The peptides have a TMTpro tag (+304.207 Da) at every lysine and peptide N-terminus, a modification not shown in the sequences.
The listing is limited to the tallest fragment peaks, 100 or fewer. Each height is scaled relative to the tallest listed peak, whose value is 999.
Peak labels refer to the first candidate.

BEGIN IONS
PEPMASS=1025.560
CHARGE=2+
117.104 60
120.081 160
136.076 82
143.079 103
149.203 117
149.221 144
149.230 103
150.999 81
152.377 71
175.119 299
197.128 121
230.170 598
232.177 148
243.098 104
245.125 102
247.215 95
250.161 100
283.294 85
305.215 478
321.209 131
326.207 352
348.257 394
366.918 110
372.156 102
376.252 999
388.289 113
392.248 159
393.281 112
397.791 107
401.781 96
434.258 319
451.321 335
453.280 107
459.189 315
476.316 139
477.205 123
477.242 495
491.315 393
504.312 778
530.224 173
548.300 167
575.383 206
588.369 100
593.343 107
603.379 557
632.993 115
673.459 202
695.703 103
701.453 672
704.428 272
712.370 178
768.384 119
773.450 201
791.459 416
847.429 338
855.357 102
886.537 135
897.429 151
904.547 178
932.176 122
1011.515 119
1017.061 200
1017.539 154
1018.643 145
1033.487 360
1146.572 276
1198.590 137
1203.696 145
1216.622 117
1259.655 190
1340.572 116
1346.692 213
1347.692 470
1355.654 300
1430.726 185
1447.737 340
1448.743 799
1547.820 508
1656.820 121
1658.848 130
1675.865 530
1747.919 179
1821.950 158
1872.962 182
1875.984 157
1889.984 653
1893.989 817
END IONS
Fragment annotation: 175.12 y1; 245.13 y2-NH3; 305.22 tag ion; 348.26 a1; 376.25 b1; 476.32 a2; 477.24 y4; 504.31 b2; 575.38 a3; 603.38 b3; 704.43 b4; 773.45 b5-H2O; 791.46 b5; 847.43 y7; 886.54 b6-H2O; 904.55 b6; 1033.49 y9; 1146.57 y10; 1203.70 b9; 1259.66 y11; 1346.69 y12; 1430.73 y13-NH3; 1447.74 y13; 1875.98 b15
Sequence: AQVTSLLGELQESQSR
ID confidence: very high
Modifications: only the fixed ones | Molecular formula: C80[13C]7H149N23[15N]2O31 | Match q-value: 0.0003 | Protein match: NF-kappa-B essential modulator (Ikbkg, O88522) | Position in protein: 144-159 | Observed mass: 2049.105 Da | Order not fixed by the main ion series: G8-E9, L10-E12, S13-S15

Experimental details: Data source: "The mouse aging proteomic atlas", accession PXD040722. Sampled organism(s): Mus musculus. Sample conditions: strain: C57BL/6J; genotype: wild type; mixed in run: ages 6, 15, 24 and 30 months. The digestion used trypsin. The data come from Orbitrap Fusion Lumos.